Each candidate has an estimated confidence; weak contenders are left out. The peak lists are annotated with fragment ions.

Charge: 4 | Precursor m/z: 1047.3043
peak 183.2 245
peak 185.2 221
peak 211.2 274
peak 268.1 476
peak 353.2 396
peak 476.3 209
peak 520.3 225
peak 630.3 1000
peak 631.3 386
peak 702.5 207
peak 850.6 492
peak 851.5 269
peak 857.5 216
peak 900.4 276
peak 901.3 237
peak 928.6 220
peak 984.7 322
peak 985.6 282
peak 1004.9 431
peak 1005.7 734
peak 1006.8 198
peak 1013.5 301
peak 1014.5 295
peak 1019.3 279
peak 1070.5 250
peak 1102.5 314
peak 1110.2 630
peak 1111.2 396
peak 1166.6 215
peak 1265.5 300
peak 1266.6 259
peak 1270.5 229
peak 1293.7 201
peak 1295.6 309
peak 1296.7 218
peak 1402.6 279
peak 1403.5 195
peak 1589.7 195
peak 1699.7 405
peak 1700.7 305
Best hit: none found

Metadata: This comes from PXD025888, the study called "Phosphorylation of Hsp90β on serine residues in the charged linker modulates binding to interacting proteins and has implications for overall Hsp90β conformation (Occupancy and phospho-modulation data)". The sample originates from Homo sapiens. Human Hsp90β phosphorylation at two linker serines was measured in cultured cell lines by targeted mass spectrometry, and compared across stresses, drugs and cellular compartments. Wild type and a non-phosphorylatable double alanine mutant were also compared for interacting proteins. Spectra were acquired on Orbitrap Fusion. MS2 resolution: low (0.5 m/z tolerance).